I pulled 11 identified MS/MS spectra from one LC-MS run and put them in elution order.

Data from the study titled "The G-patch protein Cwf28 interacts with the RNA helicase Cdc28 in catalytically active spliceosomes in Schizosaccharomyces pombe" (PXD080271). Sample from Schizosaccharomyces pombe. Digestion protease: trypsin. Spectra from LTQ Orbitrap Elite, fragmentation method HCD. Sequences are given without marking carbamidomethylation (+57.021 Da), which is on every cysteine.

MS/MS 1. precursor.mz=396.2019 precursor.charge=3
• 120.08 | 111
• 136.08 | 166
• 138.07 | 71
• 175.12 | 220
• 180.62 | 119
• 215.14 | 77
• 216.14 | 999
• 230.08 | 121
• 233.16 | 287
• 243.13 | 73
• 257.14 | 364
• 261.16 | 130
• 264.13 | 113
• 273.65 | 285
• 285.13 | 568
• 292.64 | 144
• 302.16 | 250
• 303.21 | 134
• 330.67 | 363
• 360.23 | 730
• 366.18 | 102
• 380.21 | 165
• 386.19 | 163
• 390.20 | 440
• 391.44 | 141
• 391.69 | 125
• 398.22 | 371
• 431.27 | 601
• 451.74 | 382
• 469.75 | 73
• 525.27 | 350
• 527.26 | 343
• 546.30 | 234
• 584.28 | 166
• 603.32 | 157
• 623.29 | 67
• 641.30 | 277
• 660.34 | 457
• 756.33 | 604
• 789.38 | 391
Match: HFIEGGDAGKR - confident, 99%
Matched peaks:
• 120.08 | 111 = immonium F
• 136.08 | 166 = n/a
• 138.07 | 71 = n/a
• 175.12 | 220 = y1
• 180.62 | 119 = y3^2
• 215.14 | 77 = IE-CO internal
• 216.14 | 999 = y4^2
• 230.08 | 121 = GGD internal
• 233.16 | 287 = FI-CO internal
• 243.13 | 73 = IE internal
• 257.14 | 364 = a2
• 261.16 | 130 = FI internal
• 264.13 | 113 = b4^2
• 273.65 | 285 = y5^2
• 285.13 | 568 = b2
• 292.64 | 144 = b5^2
• 302.16 | 250 = y6^2
• 303.21 | 134 = y2
• 330.67 | 363 = y7^2
• 360.23 | 730 = y3
• 366.18 | 102 = n/a
• 380.21 | 165 = b3-H2O
• 386.19 | 163 = y8-H2O^2
• 390.20 | 440 = p-H2O^3
• 391.44 | 141 = n/a
• 391.69 | 125 = n/a
• 398.22 | 371 = b3
• 431.27 | 601 = y4
• 451.74 | 382 = y9^2
• 469.75 | 73 = n/a
• 525.27 | 350 = y10^2
• 527.26 | 343 = b4
• 546.30 | 234 = y5
• 584.28 | 166 = b5
• 603.32 | 157 = y6
• 623.29 | 67 = b6-H2O
• 641.30 | 277 = b6
• 660.34 | 457 = y7
• 756.33 | 604 = b7
• 789.38 | 391 = y8

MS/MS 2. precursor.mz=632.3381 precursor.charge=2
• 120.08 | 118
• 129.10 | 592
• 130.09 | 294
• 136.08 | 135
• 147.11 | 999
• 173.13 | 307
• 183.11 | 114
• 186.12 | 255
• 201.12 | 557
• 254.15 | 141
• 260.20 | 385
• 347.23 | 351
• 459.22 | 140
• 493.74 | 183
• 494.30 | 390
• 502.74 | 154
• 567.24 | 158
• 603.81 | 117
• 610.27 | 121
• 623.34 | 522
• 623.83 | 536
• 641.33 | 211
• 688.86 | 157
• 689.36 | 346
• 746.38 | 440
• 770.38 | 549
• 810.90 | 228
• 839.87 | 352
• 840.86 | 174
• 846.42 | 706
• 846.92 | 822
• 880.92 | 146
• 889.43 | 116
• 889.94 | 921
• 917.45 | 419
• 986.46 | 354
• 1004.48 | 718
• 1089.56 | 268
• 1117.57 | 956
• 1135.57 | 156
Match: IRQNEEFSLK - confident, 99%
Matched peaks:
• 120.08 | 118 = immonium F
• 129.10 | 592 = y1-H2O
• 130.09 | 294 = y1-NH3
• 136.08 | 135 = n/a
• 147.11 | 999 = y1
• 173.13 | 307 = SL-CO internal
• 183.11 | 114 = SL-H2O internal
• 186.12 | 255 = n/a
• 201.12 | 557 = SL internal
• 254.15 | 141 = n/a
• 260.20 | 385 = y2
• 347.23 | 351 = y3
• 459.22 | 140 = b7^2
• 493.74 | 183 = b8-H2O^2
• 494.30 | 390 = y4
• 502.74 | 154 = b8^2
• 567.24 | 158 = n/a
• 603.81 | 117 = n/a
• 610.27 | 121 = n/a
• 623.34 | 522 = y5
• 623.83 | 536 = p-NH3^2
• 641.33 | 211 = b5
• 688.86 | 157 = n/a
• 689.36 | 346 = n/a
• 746.38 | 440 = n/a
• 770.38 | 549 = b6
• 810.90 | 228 = n/a
• 839.87 | 352 = n/a
• 840.86 | 174 = n/a
• 846.42 | 706 = n/a
• 846.92 | 822 = n/a
• 880.92 | 146 = n/a
• 889.43 | 116 = n/a
• 889.94 | 921 = n/a
• 917.45 | 419 = b7
• 986.46 | 354 = b8-H2O
• 1004.48 | 718 = b8
• 1089.56 | 268 = n/a
• 1117.57 | 956 = b9
• 1135.57 | 156 = n/a

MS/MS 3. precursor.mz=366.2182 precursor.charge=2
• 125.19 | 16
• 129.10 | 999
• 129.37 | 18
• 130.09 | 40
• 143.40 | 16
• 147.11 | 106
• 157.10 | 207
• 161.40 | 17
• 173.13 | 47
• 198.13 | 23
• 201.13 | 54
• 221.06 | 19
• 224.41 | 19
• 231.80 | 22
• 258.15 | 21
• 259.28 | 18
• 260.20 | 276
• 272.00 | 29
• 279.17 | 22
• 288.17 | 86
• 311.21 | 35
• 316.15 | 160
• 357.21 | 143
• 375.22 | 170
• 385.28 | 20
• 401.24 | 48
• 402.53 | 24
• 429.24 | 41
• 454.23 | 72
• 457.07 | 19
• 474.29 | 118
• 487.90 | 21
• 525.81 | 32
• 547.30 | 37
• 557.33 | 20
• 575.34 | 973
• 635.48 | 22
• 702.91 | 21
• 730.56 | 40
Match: GVTVDIK - confident, 99%
Matched peaks:
• 125.19 | 16 = n/a
• 129.10 | 999 = a2
• 129.37 | 18 = n/a
• 130.09 | 40 = y1-NH3
• 143.40 | 16 = n/a
• 147.11 | 106 = y1
• 157.10 | 207 = b2
• 161.40 | 17 = n/a
• 173.13 | 47 = VT-CO internal
• 198.13 | 23 = n/a
• 201.13 | 54 = VT internal
• 221.06 | 19 = n/a
• 224.41 | 19 = n/a
• 231.80 | 22 = n/a
• 258.15 | 21 = b3
• 259.28 | 18 = n/a
• 260.20 | 276 = y2
• 272.00 | 29 = n/a
• 279.17 | 22 = y5-H2O^2
• 288.17 | 86 = y5^2
• 311.21 | 35 = n/a
• 316.15 | 160 = TVD internal
• 357.21 | 143 = b4
• 375.22 | 170 = y3
• 385.28 | 20 = n/a
• 401.24 | 48 = n/a
• 402.53 | 24 = n/a
• 429.24 | 41 = n/a
• 454.23 | 72 = b5-H2O
• 457.07 | 19 = n/a
• 474.29 | 118 = y4
• 487.90 | 21 = n/a
• 525.81 | 32 = n/a
• 547.30 | 37 = n/a
• 557.33 | 20 = y5-H2O
• 575.34 | 973 = y5
• 635.48 | 22 = n/a
• 702.91 | 21 = n/a
• 730.56 | 40 = n/a

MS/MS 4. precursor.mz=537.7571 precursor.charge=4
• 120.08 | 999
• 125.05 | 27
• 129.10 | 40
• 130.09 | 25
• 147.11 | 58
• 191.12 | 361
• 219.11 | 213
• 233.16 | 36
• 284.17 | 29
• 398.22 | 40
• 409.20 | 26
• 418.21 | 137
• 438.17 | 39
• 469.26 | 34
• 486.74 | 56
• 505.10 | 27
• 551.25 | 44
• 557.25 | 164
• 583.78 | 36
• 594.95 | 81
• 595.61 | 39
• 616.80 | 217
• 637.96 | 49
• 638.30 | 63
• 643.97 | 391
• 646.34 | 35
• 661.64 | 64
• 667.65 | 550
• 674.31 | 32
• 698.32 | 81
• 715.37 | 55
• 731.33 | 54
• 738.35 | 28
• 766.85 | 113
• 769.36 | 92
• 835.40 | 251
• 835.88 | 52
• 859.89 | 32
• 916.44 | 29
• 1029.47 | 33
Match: FAFLHANDPYHPYYQHK - confident, 99%
Matched peaks:
• 120.08 | 999 = immonium F
• 125.05 | 27 = n/a
• 129.10 | 40 = y1-H2O
• 130.09 | 25 = y1-NH3
• 147.11 | 58 = y1
• 191.12 | 361 = a2
• 219.11 | 213 = b2
• 233.16 | 36 = n/a
• 284.17 | 29 = y2
• 398.22 | 40 = FLH internal
• 409.20 | 26 = n/a
• 418.21 | 137 = y6^2
• 438.17 | 39 = HAND internal
• 469.26 | 34 = AFLH internal
• 486.74 | 56 = y7^2
• 505.10 | 27 = n/a
• 551.25 | 44 = n/a
• 557.25 | 164 = y13^3
• 583.78 | 36 = n/a
• 594.95 | 81 = y14^3
• 595.61 | 39 = n/a
• 616.80 | 217 = y9^2
• 637.96 | 49 = n/a
• 638.30 | 63 = n/a
• 643.97 | 391 = y15^3
• 646.34 | 35 = n/a
• 661.64 | 64 = n/a
• 667.65 | 550 = y16^3
• 674.31 | 32 = y10^2
• 698.32 | 81 = n/a
• 715.37 | 55 = n/a
• 731.33 | 54 = y11^2
• 738.35 | 28 = y5
• 766.85 | 113 = y12^2
• 769.36 | 92 = n/a
• 835.40 | 251 = y6
• 835.88 | 52 = n/a
• 859.89 | 32 = b14-H2O^2
• 916.44 | 29 = b8
• 1029.47 | 33 = n/a

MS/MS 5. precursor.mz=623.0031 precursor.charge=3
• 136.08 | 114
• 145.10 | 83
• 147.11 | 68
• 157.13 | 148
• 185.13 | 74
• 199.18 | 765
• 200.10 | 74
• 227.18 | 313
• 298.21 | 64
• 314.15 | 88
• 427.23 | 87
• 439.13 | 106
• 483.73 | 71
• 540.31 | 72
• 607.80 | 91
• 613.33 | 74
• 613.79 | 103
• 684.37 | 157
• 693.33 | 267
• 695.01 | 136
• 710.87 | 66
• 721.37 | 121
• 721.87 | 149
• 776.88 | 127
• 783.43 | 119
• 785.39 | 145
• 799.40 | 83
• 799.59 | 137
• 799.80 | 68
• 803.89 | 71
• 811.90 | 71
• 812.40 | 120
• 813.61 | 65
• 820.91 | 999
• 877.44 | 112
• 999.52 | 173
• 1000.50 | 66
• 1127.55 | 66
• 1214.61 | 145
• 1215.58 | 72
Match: LIAQNLSQSEVASHIEK - confident, 99%
Matched peaks:
• 136.08 | 114 = n/a
• 145.10 | 83 = n/a
• 147.11 | 68 = y1
• 157.13 | 148 = IA-CO internal
• 185.13 | 74 = IA internal
• 199.18 | 765 = a2
• 200.10 | 74 = AQ internal
• 227.18 | 313 = b2
• 298.21 | 64 = b3
• 314.15 | 88 = AQN internal
• 427.23 | 87 = IAQN internal
• 439.13 | 106 = n/a
• 483.73 | 71 = n/a
• 540.31 | 72 = b5
• 607.80 | 91 = y11^2
• 613.33 | 74 = y5
• 613.79 | 103 = n/a
• 684.37 | 157 = y6
• 693.33 | 267 = n/a
• 695.01 | 136 = n/a
• 710.87 | 66 = n/a
• 721.37 | 121 = y13^2
• 721.87 | 149 = y13^2+i
• 776.88 | 127 = y14-NH3^2
• 783.43 | 119 = y7
• 785.39 | 145 = y14^2
• 799.40 | 83 = n/a
• 799.59 | 137 = n/a
• 799.80 | 68 = n/a
• 803.89 | 71 = n/a
• 811.90 | 71 = y15-H2O^2
• 812.40 | 120 = y15-NH3^2
• 813.61 | 65 = n/a
• 820.91 | 999 = y15^2
• 877.44 | 112 = y16^2
• 999.52 | 173 = y9
• 1000.50 | 66 = n/a
• 1127.55 | 66 = y10
• 1214.61 | 145 = y11
• 1215.58 | 72 = n/a

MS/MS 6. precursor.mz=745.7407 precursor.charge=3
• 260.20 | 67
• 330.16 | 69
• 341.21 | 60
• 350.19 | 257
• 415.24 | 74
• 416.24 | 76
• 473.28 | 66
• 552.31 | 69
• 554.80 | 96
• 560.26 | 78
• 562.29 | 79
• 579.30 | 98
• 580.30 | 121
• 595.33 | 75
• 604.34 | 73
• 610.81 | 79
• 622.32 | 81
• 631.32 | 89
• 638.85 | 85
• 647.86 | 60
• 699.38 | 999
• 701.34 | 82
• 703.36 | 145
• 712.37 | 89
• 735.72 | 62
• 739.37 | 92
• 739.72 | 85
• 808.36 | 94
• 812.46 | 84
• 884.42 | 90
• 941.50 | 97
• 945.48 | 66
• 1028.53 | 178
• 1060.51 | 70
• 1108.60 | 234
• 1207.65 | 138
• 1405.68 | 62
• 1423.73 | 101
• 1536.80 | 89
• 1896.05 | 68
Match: LGSLLHLTSEGVSELPEAVQR - fairly confident, 90%
Matched peaks:
• 260.20 | 67 = n/a
• 330.16 | 69 = SEL internal
• 341.21 | 60 = n/a
• 350.19 | 257 = y6^2
• 415.24 | 74 = n/a
• 416.24 | 76 = n/a
• 473.28 | 66 = y4
• 552.31 | 69 = n/a
• 554.80 | 96 = b11^2
• 560.26 | 78 = n/a
• 562.29 | 79 = n/a
• 579.30 | 98 = n/a
• 580.30 | 121 = n/a
• 595.33 | 75 = b12-H2O^2
• 604.34 | 73 = b12^2
• 610.81 | 79 = n/a
• 622.32 | 81 = n/a
• 631.32 | 89 = n/a
• 638.85 | 85 = b13-H2O^2
• 647.86 | 60 = b13^2
• 699.38 | 999 = y6
• 701.34 | 82 = n/a
• 703.36 | 145 = b14-H2O^2
• 712.37 | 89 = b14^2
• 735.72 | 62 = n/a
• 739.37 | 92 = n/a
• 739.72 | 85 = p-H2O^3
• 808.36 | 94 = n/a
• 812.46 | 84 = y7
• 884.42 | 90 = n/a
• 941.50 | 97 = y8
• 945.48 | 66 = n/a
• 1028.53 | 178 = y9
• 1060.51 | 70 = n/a
• 1108.60 | 234 = b11
• 1207.65 | 138 = b12
• 1405.68 | 62 = n/a
• 1423.73 | 101 = b14
• 1536.80 | 89 = b15
• 1896.05 | 68 = n/a

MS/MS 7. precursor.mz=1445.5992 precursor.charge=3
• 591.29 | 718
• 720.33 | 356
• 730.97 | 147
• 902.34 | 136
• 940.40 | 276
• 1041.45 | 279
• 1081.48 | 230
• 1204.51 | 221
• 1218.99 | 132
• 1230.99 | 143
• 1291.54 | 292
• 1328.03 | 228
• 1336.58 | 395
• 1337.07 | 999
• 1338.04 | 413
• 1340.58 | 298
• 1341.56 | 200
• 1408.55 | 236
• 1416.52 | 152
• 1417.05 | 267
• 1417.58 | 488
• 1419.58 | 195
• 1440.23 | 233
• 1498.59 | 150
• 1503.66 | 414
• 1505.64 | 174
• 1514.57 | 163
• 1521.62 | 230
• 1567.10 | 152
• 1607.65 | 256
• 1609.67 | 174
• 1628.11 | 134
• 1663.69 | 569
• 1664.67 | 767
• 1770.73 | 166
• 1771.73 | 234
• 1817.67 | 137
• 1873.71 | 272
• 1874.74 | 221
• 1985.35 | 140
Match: CPHIAMTGNVCVYCPGGPDSDFEYSTQSYTGYEPTSMR - fairly confident, 90%
Matched peaks:
• 591.29 | 718 = y5
• 720.33 | 356 = y6
• 730.97 | 147 = n/a
• 902.34 | 136 = n/a
• 940.40 | 276 = y8
• 1041.45 | 279 = y9
• 1081.48 | 230 = b10
• 1204.51 | 221 = y10
• 1218.99 | 132 = n/a
• 1230.99 | 143 = y21^2
• 1291.54 | 292 = y11
• 1328.03 | 228 = y24-NH3^2
• 1336.58 | 395 = n/a
• 1337.07 | 999 = n/a
• 1338.04 | 413 = n/a
• 1340.58 | 298 = b12
• 1341.56 | 200 = n/a
• 1408.55 | 236 = n/a
• 1416.52 | 152 = n/a
• 1417.05 | 267 = n/a
• 1417.58 | 488 = n/a
• 1419.58 | 195 = y12
• 1440.23 | 233 = n/a
• 1498.59 | 150 = n/a
• 1503.66 | 414 = b13
• 1505.64 | 174 = n/a
• 1514.57 | 163 = n/a
• 1521.62 | 230 = n/a
• 1567.10 | 152 = n/a
• 1607.65 | 256 = y14
• 1609.67 | 174 = n/a
• 1628.11 | 134 = n/a
• 1663.69 | 569 = b14
• 1664.67 | 767 = n/a
• 1770.73 | 166 = y15
• 1771.73 | 234 = y15+i
• 1817.67 | 137 = n/a
• 1873.71 | 272 = n/a
• 1874.74 | 221 = b17
• 1985.35 | 140 = n/a

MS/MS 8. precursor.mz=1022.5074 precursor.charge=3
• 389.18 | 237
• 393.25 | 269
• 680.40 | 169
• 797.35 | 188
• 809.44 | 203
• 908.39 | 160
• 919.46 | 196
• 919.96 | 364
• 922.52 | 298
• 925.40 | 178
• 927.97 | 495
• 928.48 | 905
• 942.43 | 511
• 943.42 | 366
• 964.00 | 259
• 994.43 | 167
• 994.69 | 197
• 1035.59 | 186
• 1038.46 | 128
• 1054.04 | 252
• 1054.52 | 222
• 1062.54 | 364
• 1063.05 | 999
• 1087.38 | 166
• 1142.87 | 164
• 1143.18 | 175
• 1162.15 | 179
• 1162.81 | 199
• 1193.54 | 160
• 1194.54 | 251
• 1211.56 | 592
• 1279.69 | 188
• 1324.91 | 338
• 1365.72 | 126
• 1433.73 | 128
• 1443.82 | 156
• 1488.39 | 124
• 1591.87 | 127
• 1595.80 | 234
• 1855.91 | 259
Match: GVNADQTQQPTAPYTQSNELLETSVFVK - fairly confident, 90%
Matched peaks:
• 389.18 | 237 = n/a
• 393.25 | 269 = y3
• 680.40 | 169 = y6
• 797.35 | 188 = n/a
• 809.44 | 203 = y7
• 908.39 | 160 = n/a
• 919.46 | 196 = y16-NH3^2
• 919.96 | 364 = y16-NH3^2+i
• 922.52 | 298 = y8
• 925.40 | 178 = b9-NH3
• 927.97 | 495 = y16^2
• 928.48 | 905 = y16^2+i
• 942.43 | 511 = b9
• 943.42 | 366 = n/a
• 964.00 | 259 = n/a
• 994.43 | 167 = n/a
• 994.69 | 197 = n/a
• 1035.59 | 186 = y9
• 1038.46 | 128 = n/a
• 1054.04 | 252 = y19-NH3^2
• 1054.52 | 222 = n/a
• 1062.54 | 364 = y19^2
• 1063.05 | 999 = n/a
• 1087.38 | 166 = n/a
• 1142.87 | 164 = n/a
• 1143.18 | 175 = n/a
• 1162.15 | 179 = n/a
• 1162.81 | 199 = n/a
• 1193.54 | 160 = b12-H2O
• 1194.54 | 251 = b12-NH3
• 1211.56 | 592 = b12
• 1279.69 | 188 = n/a
• 1324.91 | 338 = n/a
• 1365.72 | 126 = y12
• 1433.73 | 128 = n/a
• 1443.82 | 156 = n/a
• 1488.39 | 124 = n/a
• 1591.87 | 127 = n/a
• 1595.80 | 234 = n/a
• 1855.91 | 259 = n/a

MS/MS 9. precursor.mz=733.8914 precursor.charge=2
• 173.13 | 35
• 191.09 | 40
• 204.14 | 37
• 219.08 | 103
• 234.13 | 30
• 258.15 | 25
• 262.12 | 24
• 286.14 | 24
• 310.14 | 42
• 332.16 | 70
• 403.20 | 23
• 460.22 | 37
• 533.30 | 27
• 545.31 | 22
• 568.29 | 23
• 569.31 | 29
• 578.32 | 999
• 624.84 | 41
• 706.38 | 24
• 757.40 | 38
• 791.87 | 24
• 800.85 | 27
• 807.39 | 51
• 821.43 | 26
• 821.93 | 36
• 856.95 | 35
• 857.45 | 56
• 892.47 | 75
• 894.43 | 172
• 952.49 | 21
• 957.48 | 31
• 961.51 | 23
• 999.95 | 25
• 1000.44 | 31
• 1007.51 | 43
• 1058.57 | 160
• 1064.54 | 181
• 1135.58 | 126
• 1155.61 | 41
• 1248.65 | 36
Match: [-17.0265]-QSLPPDLTVTEVGK - fairly confident, 90%
Matched peaks:
• 173.13 | 35 = n/a
• 191.09 | 40 = n/a
• 204.14 | 37 = y2
• 219.08 | 103 = n/a
• 234.13 | 30 = n/a
• 258.15 | 25 = n/a
• 262.12 | 24 = n/a
• 286.14 | 24 = n/a
• 310.14 | 42 = PPD internal
• 332.16 | 70 = n/a
• 403.20 | 23 = n/a
• 460.22 | 37 = n/a
• 533.30 | 27 = y5
• 545.31 | 22 = n/a
• 568.29 | 23 = n/a
• 569.31 | 29 = y11-H2O^2
• 578.32 | 999 = y11^2
• 624.84 | 41 = n/a
• 706.38 | 24 = n/a
• 757.40 | 38 = n/a
• 791.87 | 24 = n/a
• 800.85 | 27 = n/a
• 807.39 | 51 = n/a
• 821.43 | 26 = n/a
• 821.93 | 36 = n/a
• 856.95 | 35 = n/a
• 857.45 | 56 = n/a
• 892.47 | 75 = n/a
• 894.43 | 172 = n/a
• 952.49 | 21 = n/a
• 957.48 | 31 = n/a
• 961.51 | 23 = y9
• 999.95 | 25 = n/a
• 1000.44 | 31 = n/a
• 1007.51 | 43 = n/a
• 1058.57 | 160 = y10
• 1064.54 | 181 = n/a
• 1135.58 | 126 = n/a
• 1155.61 | 41 = y11
• 1248.65 | 36 = n/a

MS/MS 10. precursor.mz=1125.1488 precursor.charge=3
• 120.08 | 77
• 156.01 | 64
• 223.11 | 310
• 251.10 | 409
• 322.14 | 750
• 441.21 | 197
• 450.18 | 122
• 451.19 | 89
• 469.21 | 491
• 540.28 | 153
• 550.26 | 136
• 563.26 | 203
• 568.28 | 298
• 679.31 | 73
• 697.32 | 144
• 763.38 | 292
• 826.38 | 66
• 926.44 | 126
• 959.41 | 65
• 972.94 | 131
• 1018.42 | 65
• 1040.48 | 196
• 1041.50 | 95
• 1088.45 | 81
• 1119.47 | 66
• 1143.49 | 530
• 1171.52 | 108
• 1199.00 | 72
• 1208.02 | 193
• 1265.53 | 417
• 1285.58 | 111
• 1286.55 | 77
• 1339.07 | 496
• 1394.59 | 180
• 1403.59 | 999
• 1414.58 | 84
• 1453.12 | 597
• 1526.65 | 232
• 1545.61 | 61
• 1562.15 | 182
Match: SYAFVEFDEPEDAKEAMENMNYSILCDR - confident, 99%
Matched peaks:
• 120.08 | 77 = immonium F
• 156.01 | 64 = n/a
• 223.11 | 310 = a2
• 251.10 | 409 = b2
• 322.14 | 750 = b3
• 441.21 | 197 = a4
• 450.18 | 122 = y3
• 451.19 | 89 = b4-H2O
• 469.21 | 491 = b4
• 540.28 | 153 = a5
• 550.26 | 136 = b5-H2O
• 563.26 | 203 = y4
• 568.28 | 298 = b5
• 679.31 | 73 = b6-H2O
• 697.32 | 144 = b6
• 763.38 | 292 = y6
• 826.38 | 66 = b7-H2O
• 926.44 | 126 = y7
• 959.41 | 65 = b8
• 972.94 | 131 = y16^2
• 1018.42 | 65 = n/a
• 1040.48 | 196 = y8
• 1041.50 | 95 = n/a
• 1088.45 | 81 = n/a
• 1119.47 | 66 = p-NH3^3
• 1143.49 | 530 = y19^2
• 1171.52 | 108 = y9
• 1199.00 | 72 = n/a
• 1208.02 | 193 = y20^2
• 1265.53 | 417 = y21^2
• 1285.58 | 111 = y10
• 1286.55 | 77 = n/a
• 1339.07 | 496 = y22^2
• 1394.59 | 180 = y23-H2O^2
• 1403.59 | 999 = y23^2
• 1414.58 | 84 = n/a
• 1453.12 | 597 = y24^2
• 1526.65 | 232 = y25^2
• 1545.61 | 61 = n/a
• 1562.15 | 182 = n/a

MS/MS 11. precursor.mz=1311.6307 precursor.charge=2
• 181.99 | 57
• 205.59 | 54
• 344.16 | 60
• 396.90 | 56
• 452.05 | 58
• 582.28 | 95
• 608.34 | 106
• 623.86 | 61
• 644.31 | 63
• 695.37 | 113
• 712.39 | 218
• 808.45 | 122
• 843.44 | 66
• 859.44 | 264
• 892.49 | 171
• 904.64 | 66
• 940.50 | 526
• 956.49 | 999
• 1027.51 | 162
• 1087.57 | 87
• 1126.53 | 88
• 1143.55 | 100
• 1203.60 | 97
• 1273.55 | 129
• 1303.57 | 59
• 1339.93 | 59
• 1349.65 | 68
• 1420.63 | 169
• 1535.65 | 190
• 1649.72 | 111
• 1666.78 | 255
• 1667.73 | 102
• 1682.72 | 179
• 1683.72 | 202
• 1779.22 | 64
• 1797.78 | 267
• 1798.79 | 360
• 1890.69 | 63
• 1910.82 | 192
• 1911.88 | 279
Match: SLGINNLLDFDFMDAPPPETLM[+15.9949]R - fairly confident, 85%
Matched peaks:
• 181.99 | 57 = n/a
• 205.59 | 54 = n/a
• 344.16 | 60 = n/a
• 396.90 | 56 = n/a
• 452.05 | 58 = n/a
• 582.28 | 95 = b6-NH3
• 608.34 | 106 = n/a
• 623.86 | 61 = n/a
• 644.31 | 63 = n/a
• 695.37 | 113 = b7-NH3
• 712.39 | 218 = b7
• 808.45 | 122 = b8-NH3
• 843.44 | 66 = n/a
• 859.44 | 264 = y7
• 892.49 | 171 = y8-CH4SO
• 904.64 | 66 = n/a
• 940.50 | 526 = b9
• 956.49 | 999 = y8
• 1027.51 | 162 = y9
• 1087.57 | 87 = b10
• 1126.53 | 88 = y19^2
• 1143.55 | 100 = n/a
• 1203.60 | 97 = n/a
• 1273.55 | 129 = n/a
• 1303.57 | 59 = n/a
• 1339.93 | 59 = n/a
• 1349.65 | 68 = b12
• 1420.63 | 169 = y12
• 1535.65 | 190 = y13
• 1649.72 | 111 = b15-NH3
• 1666.78 | 255 = b15
• 1667.73 | 102 = n/a
• 1682.72 | 179 = y14
• 1683.72 | 202 = y14+i
• 1779.22 | 64 = n/a
• 1797.78 | 267 = y15
• 1798.79 | 360 = y15+i
• 1890.69 | 63 = n/a
• 1910.82 | 192 = y16
• 1911.88 | 279 = n/a